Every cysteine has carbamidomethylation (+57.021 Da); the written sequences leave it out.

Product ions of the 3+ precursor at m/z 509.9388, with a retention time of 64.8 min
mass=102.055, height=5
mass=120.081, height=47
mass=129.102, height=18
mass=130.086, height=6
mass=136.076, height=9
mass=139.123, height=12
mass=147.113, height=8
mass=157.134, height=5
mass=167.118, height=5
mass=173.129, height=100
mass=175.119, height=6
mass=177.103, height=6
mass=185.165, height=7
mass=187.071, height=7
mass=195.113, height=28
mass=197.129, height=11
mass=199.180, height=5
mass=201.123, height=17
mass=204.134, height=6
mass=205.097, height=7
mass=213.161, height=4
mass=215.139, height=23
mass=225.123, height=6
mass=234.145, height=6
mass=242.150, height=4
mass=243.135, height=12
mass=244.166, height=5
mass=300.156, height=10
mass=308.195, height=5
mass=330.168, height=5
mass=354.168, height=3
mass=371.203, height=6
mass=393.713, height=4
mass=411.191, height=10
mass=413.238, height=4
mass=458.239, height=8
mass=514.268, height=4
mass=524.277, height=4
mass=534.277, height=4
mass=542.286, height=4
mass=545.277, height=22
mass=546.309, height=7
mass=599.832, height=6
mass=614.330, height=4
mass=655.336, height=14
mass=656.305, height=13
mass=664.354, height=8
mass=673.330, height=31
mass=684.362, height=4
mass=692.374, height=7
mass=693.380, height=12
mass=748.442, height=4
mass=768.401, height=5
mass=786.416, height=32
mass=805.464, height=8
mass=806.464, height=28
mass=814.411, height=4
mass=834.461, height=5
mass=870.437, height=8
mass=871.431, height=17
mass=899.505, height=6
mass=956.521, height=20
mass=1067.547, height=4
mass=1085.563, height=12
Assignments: y1 +K 147.113; y2 +S 234.145; y3 +H 371.203; y4 +S 458.239; y5 +S 545.277; y6 +Q 673.330; y7 +I 786.416; y7++ 393.713; y8 +L 899.505; y9 +G 956.521; y10 +E 1085.563; y11++ +L 599.832; y12++ +E 664.354; b2 +SL 201.123; b3 +E 330.168; y1-H2O 129.102; y1-NH3 130.086; y3-H2O++ 177.103; y6-NH3 656.305; y7-H2O 768.401; y10-H2O 1067.547; y10-H2O++ 534.277; y12-H2O++ 655.336; a2 173.129; internal-EG 187.071; internal-LE-CO 215.139; internal-LE-H2O 225.123; internal-IQ 242.150; internal-LE 243.135; internal-LEG 300.156; Imm-E 102.055
Assignment: SLELEGLIQSSHSK 0.99
Elemental formula: C65H110N18O24; Calculated mass: 1526.7940 Da; Error: +0.3 ppm; Organism: Pisum sativum; Measured neutral mass: 1526.795 Da; Order not shown by the fragments: S1-L2

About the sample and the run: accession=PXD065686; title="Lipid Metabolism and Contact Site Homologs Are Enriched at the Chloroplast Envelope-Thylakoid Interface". The sample analysed here came from Lathyrus oleraceus. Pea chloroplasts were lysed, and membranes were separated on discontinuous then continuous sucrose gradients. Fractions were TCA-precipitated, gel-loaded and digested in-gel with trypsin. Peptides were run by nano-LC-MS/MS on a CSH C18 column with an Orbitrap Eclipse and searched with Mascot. Recorded for this sample: material: chloroplast membrane fraction; extract: sucrose gradient membrane fraction, in-gel tryptic digest. Proteins were subjected to digestion with trypsin. Note that the instrument was Orbitrap Eclipse.